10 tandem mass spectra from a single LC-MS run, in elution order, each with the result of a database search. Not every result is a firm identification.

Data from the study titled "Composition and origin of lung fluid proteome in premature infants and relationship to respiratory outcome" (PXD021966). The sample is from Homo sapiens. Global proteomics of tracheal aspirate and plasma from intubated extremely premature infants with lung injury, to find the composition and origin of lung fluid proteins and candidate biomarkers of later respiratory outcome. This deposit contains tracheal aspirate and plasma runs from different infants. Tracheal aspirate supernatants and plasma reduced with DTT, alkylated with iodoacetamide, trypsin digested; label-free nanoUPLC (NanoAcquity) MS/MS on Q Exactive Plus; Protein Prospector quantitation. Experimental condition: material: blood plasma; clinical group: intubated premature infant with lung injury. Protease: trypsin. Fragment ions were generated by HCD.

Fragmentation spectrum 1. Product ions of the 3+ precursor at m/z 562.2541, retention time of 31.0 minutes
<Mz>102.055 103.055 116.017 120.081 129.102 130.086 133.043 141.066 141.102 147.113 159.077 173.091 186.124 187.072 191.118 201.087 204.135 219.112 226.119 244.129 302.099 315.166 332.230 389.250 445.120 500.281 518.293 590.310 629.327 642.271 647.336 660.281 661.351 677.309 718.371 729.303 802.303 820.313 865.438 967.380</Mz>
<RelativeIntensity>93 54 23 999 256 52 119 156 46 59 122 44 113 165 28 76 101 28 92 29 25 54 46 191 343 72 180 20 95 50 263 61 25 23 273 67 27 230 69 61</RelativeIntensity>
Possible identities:
* ADDKETC[+57.0215]FAEEGK[+57.0215]K [tentative]
* ADDKETC[+57.0215]FAEE[+57.0215]GKK [speculative]
Annotated peaks under the best match: 120.081 -> F immonium, 718.371 -> y6, 647.336 -> y5, 129.102 -> y1-H2O, 820.313 -> b7, 389.250 -> y3, 518.293 -> y4, 187.072 -> b2, 159.077 -> a2, 133.043 -> C(cam) immonium, 629.327 -> y5-H2O, 102.055 -> E immonium, 201.087 -> int. AE, 500.281 -> y4-H2O, 865.438 -> y7, 967.380 -> b8, 660.281 -> b6, 147.113 -> y1, 315.166 -> y5-H2O^2, 130.086 -> y1-NH3, 642.271 -> b6-H2O, 332.230 -> y2, 173.091 -> int. AE-CO, 244.129 -> int. DK, 191.118 -> int. FA-CO, 219.112 -> int. FA, 802.303 -> b7-H2O, 302.099 -> b3

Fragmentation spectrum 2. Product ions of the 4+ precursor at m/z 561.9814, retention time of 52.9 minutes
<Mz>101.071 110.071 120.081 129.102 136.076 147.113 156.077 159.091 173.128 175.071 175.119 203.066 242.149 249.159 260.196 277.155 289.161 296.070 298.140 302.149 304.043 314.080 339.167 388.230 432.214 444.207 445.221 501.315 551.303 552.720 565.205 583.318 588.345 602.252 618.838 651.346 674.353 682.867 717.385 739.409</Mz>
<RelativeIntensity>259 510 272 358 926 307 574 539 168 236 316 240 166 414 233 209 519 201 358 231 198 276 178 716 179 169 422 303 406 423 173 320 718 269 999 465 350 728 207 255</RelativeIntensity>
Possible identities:
* SPC[+57.0215]YGYQWVSEEHEEAHH [tentative]
Annotated peaks: 136.076 -> Y immonium, 156.077 -> y1, 159.091 -> W immonium, 110.071 -> H immonium, 552.720 -> y9^2, 602.252 -> y10^2, 101.071 -> Q immonium, 565.205 -> b5

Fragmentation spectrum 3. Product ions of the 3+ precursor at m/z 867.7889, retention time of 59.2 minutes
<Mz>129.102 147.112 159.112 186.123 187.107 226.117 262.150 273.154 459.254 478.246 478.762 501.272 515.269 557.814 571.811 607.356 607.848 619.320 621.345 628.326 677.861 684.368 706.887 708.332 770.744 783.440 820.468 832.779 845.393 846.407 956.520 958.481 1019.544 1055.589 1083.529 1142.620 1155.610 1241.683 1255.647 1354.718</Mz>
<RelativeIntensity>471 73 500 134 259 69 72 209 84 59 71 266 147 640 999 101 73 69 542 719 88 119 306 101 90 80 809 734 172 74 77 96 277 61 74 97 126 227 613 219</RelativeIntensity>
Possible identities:
* IIGGQKAKMGN[+0.9840]FPWQVFTNIHGR at M+1 [tentative]
* IIGGQ[+0.9840]KAKMGNFPWQVFTNIHGR at M+1 [speculative]
Annotated peaks under the best match: 1354.718 -> y11, 958.481 -> y16-NH3^2, 677.861 -> y11^2

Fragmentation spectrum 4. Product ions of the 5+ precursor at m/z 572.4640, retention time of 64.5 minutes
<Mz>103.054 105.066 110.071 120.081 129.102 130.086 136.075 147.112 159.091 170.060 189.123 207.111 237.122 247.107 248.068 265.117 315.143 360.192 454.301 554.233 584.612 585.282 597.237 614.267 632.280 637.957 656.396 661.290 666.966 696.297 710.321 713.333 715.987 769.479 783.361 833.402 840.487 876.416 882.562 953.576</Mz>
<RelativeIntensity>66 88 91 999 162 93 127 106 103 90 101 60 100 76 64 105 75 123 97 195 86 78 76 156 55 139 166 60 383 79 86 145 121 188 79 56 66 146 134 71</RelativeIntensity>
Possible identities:
* WQQGNVFSC[+57.0215]SVMHEALH[+57.0215]NHYTQK [speculative]
* WQQGNVFSC[+57.0215]SVMHEALHNH[+57.0215]YTQK [speculative]
* WQQGNVFSC[+57.0215]SVMH[+57.0215]EALHNHYTQK [speculative]
Annotated peaks under the best match: 120.081 -> F immonium, 666.966 -> y16^3, 129.102 -> y1-H2O, 614.267 -> b5, 876.416 -> y14^2, 713.333 -> b6, 637.957 -> y15^3, 136.075 -> Y immonium, 715.987 -> y17^3, 147.112 -> y1, 265.117 -> int. YT, 159.091 -> W immonium, 237.122 -> int. YT-CO, 130.086 -> y1-NH3, 110.071 -> H immonium, 584.612 -> y14^3, 783.361 -> y12^2, 597.237 -> b5-NH3, 247.107 -> int. YT-H2O, 315.143 -> b2, 248.068 -> int. SC[+57.0215]

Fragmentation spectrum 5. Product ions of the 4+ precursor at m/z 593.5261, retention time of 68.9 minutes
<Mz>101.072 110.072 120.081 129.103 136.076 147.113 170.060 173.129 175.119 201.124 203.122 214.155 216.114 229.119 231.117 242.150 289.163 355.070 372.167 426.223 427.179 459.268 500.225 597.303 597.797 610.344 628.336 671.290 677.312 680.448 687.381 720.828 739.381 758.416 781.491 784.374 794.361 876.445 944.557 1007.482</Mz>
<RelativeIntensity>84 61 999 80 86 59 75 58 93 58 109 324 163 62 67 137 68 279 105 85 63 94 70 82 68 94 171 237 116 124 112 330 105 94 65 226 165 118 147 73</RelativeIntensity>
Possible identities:
* [+57.0215]-WQQGNIFSC[+57.0215]SVMHEALHNR [fair]
Annotated peaks: 120.081 -> F immonium, 720.828 -> y12^2, 671.290 -> b5, 784.374 -> b6, 794.361 -> y13^2, 216.114 -> a1, 876.445 -> y7, 677.312 -> y11^2, 203.122 -> int. VM-CO, 739.381 -> y6, 372.167 -> b2, 610.344 -> y5, 175.119 -> y1, 426.223 -> y3, 101.072 -> Q immonium, 1007.482 -> y8, 500.225 -> b3, 289.163 -> y2, 231.117 -> int. VM, 110.072 -> H immonium

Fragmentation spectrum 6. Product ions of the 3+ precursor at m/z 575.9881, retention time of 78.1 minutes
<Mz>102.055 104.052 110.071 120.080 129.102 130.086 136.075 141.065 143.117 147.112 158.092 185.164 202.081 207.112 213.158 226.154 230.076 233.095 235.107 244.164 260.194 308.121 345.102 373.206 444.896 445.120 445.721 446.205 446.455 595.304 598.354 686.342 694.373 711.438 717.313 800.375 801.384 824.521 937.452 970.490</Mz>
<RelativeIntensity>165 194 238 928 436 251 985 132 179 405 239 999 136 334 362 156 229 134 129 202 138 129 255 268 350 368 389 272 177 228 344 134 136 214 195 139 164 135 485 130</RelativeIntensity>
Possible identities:
* [+57.0215]-GDDITMVLILPKPEK [fair]
* GD[+57.0215]DITMVLILPKPEK [speculative]
Annotated peaks under the best match: 129.102 -> y1-H2O, 147.112 -> y1, 598.354 -> y5, 373.206 -> y3, 345.102 -> b3, 130.086 -> y1-NH3, 230.076 -> b2, 711.438 -> y6, 104.052 -> M immonium, 102.055 -> E immonium, 202.081 -> a2, 824.521 -> y7

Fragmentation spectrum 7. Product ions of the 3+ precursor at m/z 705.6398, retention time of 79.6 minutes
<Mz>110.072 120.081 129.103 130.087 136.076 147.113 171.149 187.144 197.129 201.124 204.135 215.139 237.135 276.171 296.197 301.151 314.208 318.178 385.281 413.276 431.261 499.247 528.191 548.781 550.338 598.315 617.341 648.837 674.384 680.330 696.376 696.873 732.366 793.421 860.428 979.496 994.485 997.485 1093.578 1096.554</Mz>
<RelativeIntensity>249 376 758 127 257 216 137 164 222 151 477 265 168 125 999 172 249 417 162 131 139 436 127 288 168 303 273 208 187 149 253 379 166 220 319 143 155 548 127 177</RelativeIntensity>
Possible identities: no confident match

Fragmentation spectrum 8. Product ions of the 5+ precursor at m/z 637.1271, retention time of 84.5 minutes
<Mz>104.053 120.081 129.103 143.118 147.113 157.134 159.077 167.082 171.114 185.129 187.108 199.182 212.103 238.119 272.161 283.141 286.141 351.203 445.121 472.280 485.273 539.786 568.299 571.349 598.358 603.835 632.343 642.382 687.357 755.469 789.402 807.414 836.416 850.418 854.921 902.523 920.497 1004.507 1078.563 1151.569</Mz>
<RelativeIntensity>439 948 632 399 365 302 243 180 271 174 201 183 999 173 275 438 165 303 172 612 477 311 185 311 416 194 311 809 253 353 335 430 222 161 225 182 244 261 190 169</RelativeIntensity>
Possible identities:
* KVADALTNAVAH[+57.0215]VDDMPNALSALSDLHAHK [speculative]
Annotated peaks: 129.103 -> y1-H2O, 485.273 -> b5, 104.053 -> M immonium, 283.141 -> int. PNA, 807.414 -> y7, 598.358 -> b6, 147.113 -> y1, 789.402 -> b15^2, 539.786 -> y10^2, 272.161 -> int. ALS, 920.497 -> y8, 854.921 -> b16^2, 1078.563 -> y10, 286.141 -> int. VAD

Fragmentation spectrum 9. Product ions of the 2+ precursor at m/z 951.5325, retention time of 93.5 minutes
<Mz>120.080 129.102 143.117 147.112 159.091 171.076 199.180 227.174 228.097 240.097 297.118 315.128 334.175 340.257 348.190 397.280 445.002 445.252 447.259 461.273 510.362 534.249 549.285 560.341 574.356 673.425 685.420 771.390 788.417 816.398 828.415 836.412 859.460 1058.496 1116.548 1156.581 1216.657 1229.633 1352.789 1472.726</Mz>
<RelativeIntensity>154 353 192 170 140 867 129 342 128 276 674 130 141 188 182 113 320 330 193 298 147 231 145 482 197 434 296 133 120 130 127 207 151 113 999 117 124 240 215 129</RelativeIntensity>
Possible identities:
* LLIYAVLPTGDVIGD[+57.0215]SAK [speculative]
Annotated peaks: 1116.548 -> y11, 673.425 -> b6, 129.102 -> y1-H2O, 227.174 -> b2, 461.273 -> int. LIYA, 1229.633 -> y12, 534.249 -> y5, 574.356 -> b5, 447.259 -> int. IYAV, 340.257 -> b3, 348.190 -> int. IYA, 147.112 -> y1, 334.175 -> int. YAV, 199.180 -> a2

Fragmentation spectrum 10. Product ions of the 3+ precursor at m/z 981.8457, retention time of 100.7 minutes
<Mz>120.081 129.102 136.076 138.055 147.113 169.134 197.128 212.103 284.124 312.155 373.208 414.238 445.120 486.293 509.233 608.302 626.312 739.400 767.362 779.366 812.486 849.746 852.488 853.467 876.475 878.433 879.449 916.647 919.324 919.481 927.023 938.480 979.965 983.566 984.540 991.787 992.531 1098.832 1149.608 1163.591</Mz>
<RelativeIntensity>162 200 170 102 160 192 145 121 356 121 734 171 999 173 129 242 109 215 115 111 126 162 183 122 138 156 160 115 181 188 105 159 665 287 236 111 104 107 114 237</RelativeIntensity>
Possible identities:
* [+26.0157]-AVDQSVLLMKPDAELSASSVYNLLPEK [speculative]
Annotated peaks: 373.208 -> y3, 284.124 -> int. PDA, 608.302 -> b6-H2O, 739.400 -> b7, 129.102 -> y1-H2O, 169.134 -> a2, 852.488 -> b8, 486.293 -> y4, 136.076 -> Y immonium, 147.113 -> y1, 197.128 -> b2, 876.475 -> y7, 509.233 -> b5-H2O, 312.155 -> b3, 1149.608 -> y10, 626.312 -> b6